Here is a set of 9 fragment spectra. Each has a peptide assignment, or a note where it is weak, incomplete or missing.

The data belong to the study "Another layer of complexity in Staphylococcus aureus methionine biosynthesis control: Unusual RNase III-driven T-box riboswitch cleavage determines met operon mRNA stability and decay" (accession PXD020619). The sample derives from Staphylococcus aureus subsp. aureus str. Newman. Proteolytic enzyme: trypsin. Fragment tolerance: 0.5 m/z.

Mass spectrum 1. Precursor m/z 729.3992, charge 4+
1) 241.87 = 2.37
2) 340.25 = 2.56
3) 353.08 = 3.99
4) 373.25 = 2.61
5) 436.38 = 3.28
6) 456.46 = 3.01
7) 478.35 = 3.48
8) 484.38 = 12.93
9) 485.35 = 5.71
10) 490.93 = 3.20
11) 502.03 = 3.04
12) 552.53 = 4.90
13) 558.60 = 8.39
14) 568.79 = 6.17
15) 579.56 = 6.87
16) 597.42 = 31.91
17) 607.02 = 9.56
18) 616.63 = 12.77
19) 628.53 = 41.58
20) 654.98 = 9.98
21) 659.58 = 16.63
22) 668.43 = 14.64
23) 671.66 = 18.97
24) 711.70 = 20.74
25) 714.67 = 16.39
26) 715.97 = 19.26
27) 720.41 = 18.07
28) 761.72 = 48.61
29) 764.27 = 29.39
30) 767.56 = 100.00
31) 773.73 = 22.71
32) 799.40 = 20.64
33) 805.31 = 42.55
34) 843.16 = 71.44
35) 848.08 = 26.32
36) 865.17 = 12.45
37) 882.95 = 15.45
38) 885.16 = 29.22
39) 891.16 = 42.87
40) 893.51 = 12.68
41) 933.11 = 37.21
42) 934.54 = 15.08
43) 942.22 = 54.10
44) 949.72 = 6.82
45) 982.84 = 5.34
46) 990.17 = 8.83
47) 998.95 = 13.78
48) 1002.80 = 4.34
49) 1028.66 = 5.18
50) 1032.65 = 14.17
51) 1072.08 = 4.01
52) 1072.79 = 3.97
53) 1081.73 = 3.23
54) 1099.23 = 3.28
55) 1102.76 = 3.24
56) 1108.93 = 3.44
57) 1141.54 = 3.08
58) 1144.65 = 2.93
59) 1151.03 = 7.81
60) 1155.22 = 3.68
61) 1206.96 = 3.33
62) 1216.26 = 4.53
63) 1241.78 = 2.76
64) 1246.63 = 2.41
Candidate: IIEQIGTYNPTSANAPEIK(+8)VDEALALK(+8) (0.99)
Monoisotopic mass: 2913.5670 Da
Residues whose order the peaks leave open: I1-Q4, G6-Y8, N14-A15, P16-E17, K19-V20, D21-K27
Interpreted peaks:
m/z 767.56: y_7
m/z 1002.80: y_9
m/z 502.03: y_9 2+
m/z 558.60: y_10 2+
m/z 671.66: y_12 2+
m/z 764.27: y_14 2+
m/z 799.40: y_15 2+
m/z 843.16: y_16 2+
m/z 893.51: y_17 2+
m/z 942.22: y_18 2+
m/z 628.53: y_18 3+
m/z 998.95: y_19 2+
m/z 773.73: y_22 3+
m/z 1216.26: y_23 2+
m/z 484.38: b_4
m/z 597.42: b_5
m/z 1032.65: b_9
m/z 659.58: b_12 2+
m/z 933.11: y_18-H2O 2+
m/z 990.17: y_19-H2O 2+
m/z 579.56: b_5-H2O
m/z 485.35: b_4 iso1

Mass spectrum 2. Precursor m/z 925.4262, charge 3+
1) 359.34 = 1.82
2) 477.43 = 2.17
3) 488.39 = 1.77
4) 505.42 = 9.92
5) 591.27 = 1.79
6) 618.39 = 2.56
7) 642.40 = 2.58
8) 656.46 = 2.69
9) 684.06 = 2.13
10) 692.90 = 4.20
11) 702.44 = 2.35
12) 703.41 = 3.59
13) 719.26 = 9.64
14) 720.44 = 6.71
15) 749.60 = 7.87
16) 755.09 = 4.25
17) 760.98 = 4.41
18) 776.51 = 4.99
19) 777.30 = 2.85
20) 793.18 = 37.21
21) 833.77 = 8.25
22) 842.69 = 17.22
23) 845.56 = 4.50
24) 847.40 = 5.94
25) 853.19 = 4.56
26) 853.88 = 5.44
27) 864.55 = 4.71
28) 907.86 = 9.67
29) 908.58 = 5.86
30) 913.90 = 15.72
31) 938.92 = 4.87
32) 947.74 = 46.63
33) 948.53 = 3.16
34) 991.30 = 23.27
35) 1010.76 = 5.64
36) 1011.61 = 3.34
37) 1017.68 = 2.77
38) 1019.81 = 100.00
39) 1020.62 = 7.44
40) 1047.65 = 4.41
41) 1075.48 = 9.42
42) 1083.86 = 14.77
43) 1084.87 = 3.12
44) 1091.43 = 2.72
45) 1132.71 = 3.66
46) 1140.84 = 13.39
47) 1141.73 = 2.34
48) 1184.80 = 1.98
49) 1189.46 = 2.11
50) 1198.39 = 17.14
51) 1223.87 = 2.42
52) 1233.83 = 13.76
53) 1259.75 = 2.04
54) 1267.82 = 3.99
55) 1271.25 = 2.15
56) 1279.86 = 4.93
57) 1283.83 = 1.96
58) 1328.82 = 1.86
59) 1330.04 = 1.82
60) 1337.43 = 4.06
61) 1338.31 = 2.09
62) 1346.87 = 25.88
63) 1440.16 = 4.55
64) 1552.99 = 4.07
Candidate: ESYDNQGSPIVSLTHVNNYGGQDNR(+10) (0.99)
Monoisotopic mass: 2773.2567 Da
Residues whose order the peaks leave open: E1-S2, P9-I10, H15-V16, N17-Y19, G20-R25
Interpreted peaks:
m/z 656.46: y_6
m/z 642.40: y_11 2+
m/z 692.90: y_12 2+
m/z 749.60: y_13 2+
m/z 793.18: y_14 2+
m/z 842.69: y_15 2+
m/z 947.74: y_17 2+
m/z 991.30: y_18 2+
m/z 1019.81: y_19 2+
m/z 1083.86: y_20 2+
m/z 1140.84: y_21 2+
m/z 1198.39: y_22 2+
m/z 1279.86: y_23 2+
m/z 1091.43: b_10
m/z 864.55: b_16 2+
m/z 719.26: b_6-H2O
m/z 833.77: y_15-H2O 2+ or y_15-NH3 2+

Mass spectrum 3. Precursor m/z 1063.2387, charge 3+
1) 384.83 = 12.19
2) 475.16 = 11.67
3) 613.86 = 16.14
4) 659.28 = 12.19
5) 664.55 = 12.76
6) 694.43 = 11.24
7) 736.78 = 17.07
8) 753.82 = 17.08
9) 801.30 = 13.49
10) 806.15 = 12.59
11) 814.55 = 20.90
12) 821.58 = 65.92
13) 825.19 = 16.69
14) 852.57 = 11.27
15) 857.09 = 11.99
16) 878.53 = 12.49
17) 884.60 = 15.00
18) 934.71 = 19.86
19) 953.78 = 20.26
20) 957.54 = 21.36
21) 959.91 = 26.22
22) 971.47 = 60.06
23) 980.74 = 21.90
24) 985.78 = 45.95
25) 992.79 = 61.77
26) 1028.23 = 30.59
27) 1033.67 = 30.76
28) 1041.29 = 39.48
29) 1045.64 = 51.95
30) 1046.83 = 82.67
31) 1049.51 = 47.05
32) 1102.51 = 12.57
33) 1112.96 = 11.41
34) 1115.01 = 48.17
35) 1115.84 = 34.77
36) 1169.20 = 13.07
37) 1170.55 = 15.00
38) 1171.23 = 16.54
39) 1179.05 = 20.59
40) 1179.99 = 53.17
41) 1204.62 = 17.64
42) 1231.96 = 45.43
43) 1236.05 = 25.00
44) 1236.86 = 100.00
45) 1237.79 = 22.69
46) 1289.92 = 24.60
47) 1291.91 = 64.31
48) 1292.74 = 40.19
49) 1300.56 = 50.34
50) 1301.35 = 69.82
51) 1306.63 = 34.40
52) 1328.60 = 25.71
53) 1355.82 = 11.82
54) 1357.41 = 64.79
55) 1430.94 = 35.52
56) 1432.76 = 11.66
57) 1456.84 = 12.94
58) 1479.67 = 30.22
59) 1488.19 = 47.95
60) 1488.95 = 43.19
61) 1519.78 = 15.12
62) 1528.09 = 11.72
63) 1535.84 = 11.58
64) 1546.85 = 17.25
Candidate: VIDFLQNEMGATNIR(+10)FPETSGIGIK(+8)PVSK(+8) (0.99)
Monoisotopic mass: 3186.6957 Da
Residues whose order the peaks leave open: V1-I2, G10-A11, T12-I14, T19-K29
Interpreted peaks:
m/z 1102.51: y_11
m/z 1231.96: y_12
m/z 1328.60: y_13
m/z 821.58: y_15 2+
m/z 985.78: y_18 2+
m/z 1049.51: y_20 2+
m/z 1115.01: y_21 2+
m/z 1179.99: y_22 2+
m/z 1236.86: y_23 2+
m/z 1300.56: y_24 2+
m/z 1357.41: y_25 2+
m/z 1430.94: y_26 2+
m/z 1488.19: y_27 2+
m/z 992.79: y_27 3+
m/z 475.16: b_4
m/z 1546.85: b_14
m/z 857.09: b_15 2+
m/z 1535.84: y_28-H2O 2+

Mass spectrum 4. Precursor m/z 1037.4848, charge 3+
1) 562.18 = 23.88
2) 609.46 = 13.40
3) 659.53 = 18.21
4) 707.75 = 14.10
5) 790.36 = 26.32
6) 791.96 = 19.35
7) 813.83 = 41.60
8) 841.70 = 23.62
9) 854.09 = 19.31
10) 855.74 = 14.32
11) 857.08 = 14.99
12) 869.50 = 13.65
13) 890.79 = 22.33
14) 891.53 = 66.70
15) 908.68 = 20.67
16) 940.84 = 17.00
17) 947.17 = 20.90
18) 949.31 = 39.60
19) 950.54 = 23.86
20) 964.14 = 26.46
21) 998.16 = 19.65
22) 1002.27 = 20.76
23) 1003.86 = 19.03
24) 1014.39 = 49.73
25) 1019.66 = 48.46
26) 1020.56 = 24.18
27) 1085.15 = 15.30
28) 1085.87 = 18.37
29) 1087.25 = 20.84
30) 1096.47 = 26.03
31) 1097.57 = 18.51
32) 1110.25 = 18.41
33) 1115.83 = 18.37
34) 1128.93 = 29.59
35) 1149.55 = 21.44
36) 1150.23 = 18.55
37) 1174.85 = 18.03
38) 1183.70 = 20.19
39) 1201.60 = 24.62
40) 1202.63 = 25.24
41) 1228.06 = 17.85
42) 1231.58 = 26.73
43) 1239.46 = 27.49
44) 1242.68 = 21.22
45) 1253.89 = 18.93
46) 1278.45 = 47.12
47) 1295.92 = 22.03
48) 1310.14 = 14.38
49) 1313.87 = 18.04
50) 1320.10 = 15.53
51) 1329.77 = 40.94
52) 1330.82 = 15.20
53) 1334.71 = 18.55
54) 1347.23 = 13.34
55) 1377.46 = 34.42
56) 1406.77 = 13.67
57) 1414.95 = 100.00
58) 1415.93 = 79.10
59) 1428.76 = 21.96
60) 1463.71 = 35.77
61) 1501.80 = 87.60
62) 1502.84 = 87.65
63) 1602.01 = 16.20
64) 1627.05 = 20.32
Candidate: ALGDYEYEEIENRVVQFYTDLNTDGR at M+1 (0.98)
Monoisotopic mass: 3108.4312 Da
Residues whose order the peaks leave open: A1-D4, E9-I10, E11-R13, F17-Y18, D20-R26
Interpreted peaks:
m/z 790.36: y_7
m/z 891.53: y_8
m/z 1201.60: y_10
m/z 1329.77: y_11
m/z 1428.76: y_12
m/z 964.14: y_16 2+
m/z 1085.15: y_18 2+
m/z 1149.55: y_19 2+
m/z 1231.58: y_20 2+
m/z 1295.92: y_21 2+
m/z 1377.46: y_22 2+
m/z 791.96: b_13 2+
m/z 841.70: b_14 2+
m/z 1110.25: b_18 2+
m/z 1019.66: b_17-H2O 2+
m/z 562.18: y_5 or y_14 3+
m/z 1183.70: b_10 or y_10-H2O
m/z 1330.82: y_11 iso1

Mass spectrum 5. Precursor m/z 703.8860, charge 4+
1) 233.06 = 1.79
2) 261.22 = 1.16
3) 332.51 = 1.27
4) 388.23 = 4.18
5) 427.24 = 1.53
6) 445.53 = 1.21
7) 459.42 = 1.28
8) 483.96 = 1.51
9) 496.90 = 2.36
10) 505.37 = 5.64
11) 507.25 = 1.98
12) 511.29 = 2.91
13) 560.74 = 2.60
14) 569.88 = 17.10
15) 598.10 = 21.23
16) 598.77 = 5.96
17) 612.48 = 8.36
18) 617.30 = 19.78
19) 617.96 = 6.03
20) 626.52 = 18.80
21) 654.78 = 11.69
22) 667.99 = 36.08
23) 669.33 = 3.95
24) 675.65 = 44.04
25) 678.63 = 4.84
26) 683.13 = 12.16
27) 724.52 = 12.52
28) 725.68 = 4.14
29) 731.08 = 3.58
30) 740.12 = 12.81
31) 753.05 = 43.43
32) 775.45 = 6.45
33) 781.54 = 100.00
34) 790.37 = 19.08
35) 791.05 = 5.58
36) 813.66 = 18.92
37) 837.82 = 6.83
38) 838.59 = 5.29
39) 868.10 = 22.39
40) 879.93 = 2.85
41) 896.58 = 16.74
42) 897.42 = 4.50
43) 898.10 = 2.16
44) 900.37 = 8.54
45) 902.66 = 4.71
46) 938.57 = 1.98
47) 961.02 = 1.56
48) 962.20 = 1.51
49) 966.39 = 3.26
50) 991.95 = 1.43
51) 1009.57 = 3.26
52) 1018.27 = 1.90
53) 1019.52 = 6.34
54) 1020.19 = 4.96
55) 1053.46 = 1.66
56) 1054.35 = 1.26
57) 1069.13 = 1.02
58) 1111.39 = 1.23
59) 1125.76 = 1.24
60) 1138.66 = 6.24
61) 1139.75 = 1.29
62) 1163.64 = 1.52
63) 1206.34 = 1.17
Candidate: ALEHLGFGALELGGITPK(+8)PQPGNPQPR(+10) (0.99)
Monoisotopic mass: 2811.5151 Da
Residues whose order the peaks leave open: A1-A9, P17-Q20, P21-R27
Interpreted peaks:
m/z 775.45: y_7
m/z 388.23: y_7 2+
m/z 667.99: y_12 2+
m/z 724.52: y_13 2+
m/z 753.05: y_14 2+
m/z 781.54: y_15 2+
m/z 902.66: y_17 2+
m/z 896.58: b_9
m/z 1009.57: b_10
m/z 505.37: b_10 2+
m/z 1138.66: b_11
m/z 569.88: b_11 2+
m/z 626.52: b_12 2+
m/z 654.78: b_13 2+
m/z 740.12: b_15 2+
m/z 790.37: b_16 2+
m/z 1019.52: b_20 2+
m/z 731.08: b_15-H2O 2+
m/z 898.10: b_18-H2O 2+
m/z 617.30: y_11 2+ or b_12-H2O 2+
m/z 897.42: b_9 iso1
m/z 1139.75: b_11 iso1

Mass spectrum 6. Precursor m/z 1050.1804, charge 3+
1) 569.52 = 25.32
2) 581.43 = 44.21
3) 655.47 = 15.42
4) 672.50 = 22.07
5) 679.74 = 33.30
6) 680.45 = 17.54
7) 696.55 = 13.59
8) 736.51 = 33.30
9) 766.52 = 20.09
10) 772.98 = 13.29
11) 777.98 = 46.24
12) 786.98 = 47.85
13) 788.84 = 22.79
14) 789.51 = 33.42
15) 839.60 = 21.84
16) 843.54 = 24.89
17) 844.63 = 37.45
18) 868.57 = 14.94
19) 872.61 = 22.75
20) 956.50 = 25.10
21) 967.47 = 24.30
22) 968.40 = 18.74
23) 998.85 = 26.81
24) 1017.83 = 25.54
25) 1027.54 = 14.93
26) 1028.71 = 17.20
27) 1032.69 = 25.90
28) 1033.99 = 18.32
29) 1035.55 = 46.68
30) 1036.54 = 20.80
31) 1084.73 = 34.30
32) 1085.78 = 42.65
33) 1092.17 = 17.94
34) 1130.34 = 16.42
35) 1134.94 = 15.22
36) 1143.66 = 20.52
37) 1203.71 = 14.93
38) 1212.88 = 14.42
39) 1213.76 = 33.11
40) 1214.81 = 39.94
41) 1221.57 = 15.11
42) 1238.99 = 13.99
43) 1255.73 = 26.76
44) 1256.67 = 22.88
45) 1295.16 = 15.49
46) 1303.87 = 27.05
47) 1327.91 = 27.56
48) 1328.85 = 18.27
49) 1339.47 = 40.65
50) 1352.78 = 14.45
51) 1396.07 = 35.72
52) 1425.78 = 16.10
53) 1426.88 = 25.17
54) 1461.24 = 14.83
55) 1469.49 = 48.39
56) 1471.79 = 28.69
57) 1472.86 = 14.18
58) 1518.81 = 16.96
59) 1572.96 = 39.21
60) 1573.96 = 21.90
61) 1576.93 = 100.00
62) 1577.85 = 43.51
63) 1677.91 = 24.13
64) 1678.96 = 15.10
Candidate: R(+10)SENGVISNPFFLTPEESVYEAEALM(ox)GK(+8) (0.99)
Monoisotopic mass: 3147.5189 Da
Residues whose order the peaks leave open: R1-I7, S8-N9, P10-L13, P15-E17, S18-V19, E21-A22, G27-K28
Interpreted peaks:
m/z 672.50: y_6
m/z 872.61: y_8
m/z 1035.55: y_9
m/z 1221.57: y_11
m/z 1576.93: y_14
m/z 788.84: y_14 2+
m/z 1677.91: y_15
m/z 839.60: y_15 2+
m/z 766.52: b_7
m/z 967.47: b_9
m/z 1471.79: b_13
m/z 736.51: b_13 2+
m/z 1572.96: b_14
m/z 786.98: b_14 2+
m/z 1303.87: b_23 2+
m/z 1339.47: b_24 2+
m/z 1396.07: b_25 2+
m/z 1469.49: b_26 2+
m/z 655.47: y_6-NH3
m/z 777.98: b_14-H2O 2+
m/z 1130.34: b_20-H2O 2+
m/z 1203.71: b_21 2+ or y_11-H2O
m/z 968.40: b_9 iso1
m/z 1036.54: y_9 iso1
m/z 1472.86: b_13 iso1
m/z 1573.96: b_14 iso1
m/z 1577.85: y_14 iso1
m/z 1678.96: y_15 iso1

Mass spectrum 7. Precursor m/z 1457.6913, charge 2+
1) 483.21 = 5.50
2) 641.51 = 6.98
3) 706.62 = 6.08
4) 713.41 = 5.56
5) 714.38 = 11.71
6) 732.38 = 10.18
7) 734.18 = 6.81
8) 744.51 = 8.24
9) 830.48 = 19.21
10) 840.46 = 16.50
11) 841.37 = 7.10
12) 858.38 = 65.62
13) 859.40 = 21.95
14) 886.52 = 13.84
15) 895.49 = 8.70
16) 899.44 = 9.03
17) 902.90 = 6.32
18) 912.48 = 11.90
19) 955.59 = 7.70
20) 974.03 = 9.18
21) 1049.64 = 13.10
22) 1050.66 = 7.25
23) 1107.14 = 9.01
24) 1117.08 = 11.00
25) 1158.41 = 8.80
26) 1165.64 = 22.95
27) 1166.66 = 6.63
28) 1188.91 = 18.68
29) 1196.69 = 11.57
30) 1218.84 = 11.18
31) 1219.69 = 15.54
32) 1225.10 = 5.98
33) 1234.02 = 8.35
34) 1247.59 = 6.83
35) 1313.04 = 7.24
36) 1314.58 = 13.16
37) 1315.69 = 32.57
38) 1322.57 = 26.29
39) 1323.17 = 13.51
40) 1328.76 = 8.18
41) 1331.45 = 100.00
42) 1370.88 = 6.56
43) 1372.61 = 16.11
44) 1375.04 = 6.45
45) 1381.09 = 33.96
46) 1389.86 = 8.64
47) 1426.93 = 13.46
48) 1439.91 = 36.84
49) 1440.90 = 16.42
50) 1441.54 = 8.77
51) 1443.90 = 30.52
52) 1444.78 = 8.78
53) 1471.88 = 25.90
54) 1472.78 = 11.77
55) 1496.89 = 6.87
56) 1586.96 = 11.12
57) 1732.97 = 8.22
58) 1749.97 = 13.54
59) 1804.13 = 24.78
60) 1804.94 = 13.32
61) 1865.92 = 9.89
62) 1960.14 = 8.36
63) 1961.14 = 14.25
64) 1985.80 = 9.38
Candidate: GVEYHSANPPLYDSSTFHQTSLGGDVK(+8) (0.99)
Monoisotopic mass: 2913.3661 Da
Residues whose order the peaks leave open: G1-Y4, H5-A7, P10-L11, S14-T16, Q19-L22, G23-D25
Interpreted peaks:
m/z 483.21: y_5
m/z 912.48: y_9
m/z 1049.64: y_10
m/z 1196.69: y_11
m/z 1471.88: y_14
m/z 1586.96: y_15
m/z 1749.97: y_16
m/z 1960.14: y_18
m/z 1234.02: y_23 2+
m/z 744.51: b_7
m/z 858.38: b_8
m/z 955.59: b_9
m/z 1165.64: b_11
m/z 1328.76: b_12
m/z 1443.90: b_13
m/z 1865.92: b_17
m/z 1331.45: b_25 2+
m/z 1381.09: b_26 2+
m/z 895.49: y_9-NH3
m/z 1732.97: y_16-NH3
m/z 1370.88: y_25-H2O 2+
m/z 840.46: b_8-H2O
m/z 713.41: b_13-H2O 2+
m/z 830.48: a_8
m/z 859.40: b_8 iso1
m/z 1050.66: y_10 iso1
m/z 1166.66: b_11 iso1
m/z 1444.78: b_13 iso1
m/z 1472.78: y_14 iso1

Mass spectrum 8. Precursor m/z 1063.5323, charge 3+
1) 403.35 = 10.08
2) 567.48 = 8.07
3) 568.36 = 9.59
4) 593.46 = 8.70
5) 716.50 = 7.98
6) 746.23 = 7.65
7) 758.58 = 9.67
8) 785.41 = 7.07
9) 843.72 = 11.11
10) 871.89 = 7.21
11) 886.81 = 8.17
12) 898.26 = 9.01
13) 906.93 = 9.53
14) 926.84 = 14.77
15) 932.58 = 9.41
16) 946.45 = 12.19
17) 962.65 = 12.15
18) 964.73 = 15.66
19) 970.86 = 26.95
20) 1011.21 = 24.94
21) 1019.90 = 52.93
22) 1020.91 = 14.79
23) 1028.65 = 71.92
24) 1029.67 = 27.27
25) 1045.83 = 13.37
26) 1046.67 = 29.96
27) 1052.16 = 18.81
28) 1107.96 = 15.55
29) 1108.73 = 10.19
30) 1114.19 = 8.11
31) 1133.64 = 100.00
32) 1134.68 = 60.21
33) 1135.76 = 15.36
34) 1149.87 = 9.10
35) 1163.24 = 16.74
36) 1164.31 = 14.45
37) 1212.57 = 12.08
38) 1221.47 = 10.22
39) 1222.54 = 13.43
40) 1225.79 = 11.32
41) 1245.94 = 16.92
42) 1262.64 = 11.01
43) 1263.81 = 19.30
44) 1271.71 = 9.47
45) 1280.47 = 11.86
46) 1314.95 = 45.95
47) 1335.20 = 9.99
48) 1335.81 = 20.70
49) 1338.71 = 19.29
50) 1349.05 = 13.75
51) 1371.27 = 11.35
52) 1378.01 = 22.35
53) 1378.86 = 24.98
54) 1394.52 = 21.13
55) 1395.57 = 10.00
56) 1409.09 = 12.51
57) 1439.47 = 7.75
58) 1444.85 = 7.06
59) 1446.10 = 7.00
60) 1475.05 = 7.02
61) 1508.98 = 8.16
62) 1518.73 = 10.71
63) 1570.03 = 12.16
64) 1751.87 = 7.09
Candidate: GITTFDLVQNK(+8)LTEDQDEPDYELITFK(+8) (0.99)
Monoisotopic mass: 3187.5784 Da
Residues whose order the peaks leave open: G1-T4, D6-L7, V8-Q9, N10-K11, T13-E14, D15-Q16, P19-Y21, T25-K27
Interpreted peaks:
m/z 403.35: y_3
m/z 758.58: y_6
m/z 1133.64: y_9
m/z 567.48: y_9 2+
m/z 1262.64: y_10
m/z 1107.96: y_18 2+
m/z 1221.47: y_20 2+
m/z 1335.20: y_22 2+
m/z 1409.09: y_23 2+
m/z 1225.79: b_11
m/z 1338.71: b_12
m/z 785.41: b_14 2+
m/z 906.93: b_16 2+
m/z 1028.65: b_18 2+
m/z 1280.47: b_22 2+
m/z 1271.71: b_22-H2O 2+
m/z 1508.98: b_26-H2O 2+
m/z 1019.90: b_18-H2O 2+ or b_18-NH3 2+

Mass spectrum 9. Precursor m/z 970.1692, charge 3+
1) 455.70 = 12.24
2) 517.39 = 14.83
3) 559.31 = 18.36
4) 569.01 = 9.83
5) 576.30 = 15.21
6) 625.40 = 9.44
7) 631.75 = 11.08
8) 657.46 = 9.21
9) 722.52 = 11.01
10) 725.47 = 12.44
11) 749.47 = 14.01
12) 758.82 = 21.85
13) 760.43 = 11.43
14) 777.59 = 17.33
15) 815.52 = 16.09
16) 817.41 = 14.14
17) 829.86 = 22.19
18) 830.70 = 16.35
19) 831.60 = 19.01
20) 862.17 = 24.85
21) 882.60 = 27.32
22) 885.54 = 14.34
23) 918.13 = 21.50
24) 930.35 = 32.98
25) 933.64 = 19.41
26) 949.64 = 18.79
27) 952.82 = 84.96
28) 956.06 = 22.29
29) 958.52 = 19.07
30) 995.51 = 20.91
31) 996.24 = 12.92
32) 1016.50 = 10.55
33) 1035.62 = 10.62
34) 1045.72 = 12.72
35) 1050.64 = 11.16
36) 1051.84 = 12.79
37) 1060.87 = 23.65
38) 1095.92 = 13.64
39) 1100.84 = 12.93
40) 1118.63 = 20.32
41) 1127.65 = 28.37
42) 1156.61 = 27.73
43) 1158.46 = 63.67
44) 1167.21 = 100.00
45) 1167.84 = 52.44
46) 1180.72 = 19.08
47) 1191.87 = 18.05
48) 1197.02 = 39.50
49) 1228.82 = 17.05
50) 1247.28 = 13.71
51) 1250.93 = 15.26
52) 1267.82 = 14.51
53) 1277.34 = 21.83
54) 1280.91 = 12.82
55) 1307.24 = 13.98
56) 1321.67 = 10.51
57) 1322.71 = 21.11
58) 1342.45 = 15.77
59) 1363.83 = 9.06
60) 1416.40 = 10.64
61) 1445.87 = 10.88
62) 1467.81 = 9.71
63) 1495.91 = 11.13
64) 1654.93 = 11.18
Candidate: ANYQVPYTITVNGTSQNILSNLTFNK(+8) (0.70) or anything else (0.30)
Interpreted peaks:
m/z 517.39: y_4
m/z 831.60: y_7
m/z 829.86: y_15 2+
m/z 930.35: y_17 2+
m/z 1118.63: y_20 2+
m/z 1167.21: y_21 2+
m/z 1280.91: y_23 2+
m/z 576.30: b_5
m/z 1050.64: b_9
m/z 1197.02: b_22 2+
m/z 1247.28: b_23 2+
m/z 559.31: b_5-NH3
m/z 1158.46: y_21-H2O 2+ or y_21-NH3 2+